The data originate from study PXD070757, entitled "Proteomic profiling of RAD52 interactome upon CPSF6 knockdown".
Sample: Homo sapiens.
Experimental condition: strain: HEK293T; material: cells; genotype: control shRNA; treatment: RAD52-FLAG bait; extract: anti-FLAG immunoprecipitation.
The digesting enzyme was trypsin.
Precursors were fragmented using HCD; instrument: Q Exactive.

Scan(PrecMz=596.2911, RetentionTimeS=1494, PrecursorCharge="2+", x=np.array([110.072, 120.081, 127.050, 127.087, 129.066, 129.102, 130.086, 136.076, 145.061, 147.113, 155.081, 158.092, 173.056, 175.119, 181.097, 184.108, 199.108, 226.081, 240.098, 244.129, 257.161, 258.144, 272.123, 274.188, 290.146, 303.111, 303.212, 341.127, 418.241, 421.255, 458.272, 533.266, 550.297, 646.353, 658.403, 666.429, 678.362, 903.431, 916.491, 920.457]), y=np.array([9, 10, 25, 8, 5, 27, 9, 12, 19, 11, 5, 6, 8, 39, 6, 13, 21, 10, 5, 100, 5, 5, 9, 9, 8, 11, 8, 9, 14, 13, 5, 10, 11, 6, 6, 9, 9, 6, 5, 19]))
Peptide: (+57.02)-DVNQQEFVR
Certainty: 85%
Close rivals: none
Modified residues: carbamidomethylation on the N-terminus; Molecular formula: C50H78N16O18; Precursor mass error: -0.3 ppm; Intensity explained: 52%; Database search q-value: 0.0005; Order taken from the database: N3-Q4
Peaks accounted for: imm F = 120.081; a1 = 145.061; y1-NH3 = 158.092; b1 = 173.056; y1 = 175.119; a2 = 244.129; y2-NH3 = 257.161; b2 = 272.123; y2 = 274.188; y3 = 421.255; y4-NH3 = 533.266; y4 = 550.297; y5 = 678.362; y7-NH3 = 903.431; y7 = 920.457